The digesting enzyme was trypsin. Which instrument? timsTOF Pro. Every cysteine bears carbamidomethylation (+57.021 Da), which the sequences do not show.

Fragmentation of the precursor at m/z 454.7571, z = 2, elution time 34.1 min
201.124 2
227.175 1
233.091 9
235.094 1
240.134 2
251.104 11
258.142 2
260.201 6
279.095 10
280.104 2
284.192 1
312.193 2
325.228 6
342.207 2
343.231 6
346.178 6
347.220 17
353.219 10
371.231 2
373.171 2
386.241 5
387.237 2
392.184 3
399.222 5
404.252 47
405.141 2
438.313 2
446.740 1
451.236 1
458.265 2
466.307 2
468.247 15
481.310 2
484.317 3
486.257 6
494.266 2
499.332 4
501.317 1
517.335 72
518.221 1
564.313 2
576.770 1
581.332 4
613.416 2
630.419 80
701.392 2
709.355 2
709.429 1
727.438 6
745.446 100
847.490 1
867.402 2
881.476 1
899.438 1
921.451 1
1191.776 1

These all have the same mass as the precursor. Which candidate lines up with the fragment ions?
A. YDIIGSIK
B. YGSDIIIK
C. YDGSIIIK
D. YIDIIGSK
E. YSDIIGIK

Pick A, YDIIGSIK.

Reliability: secure, 99%
Peak annotations: 260.201 is y2; 404.252 is y4; 517.335 is y5; 630.419 is y6; 745.446 is y7; 279.095 is b2; 392.184 is b3; 386.241 is y4-H2O; 499.332 is y5-H2O; 727.438 is y7-H2O; 251.104 is a2; 201.124 is internal SI; 227.175 is internal II; 371.231 is internal IIGS; 399.222 is internal DIIG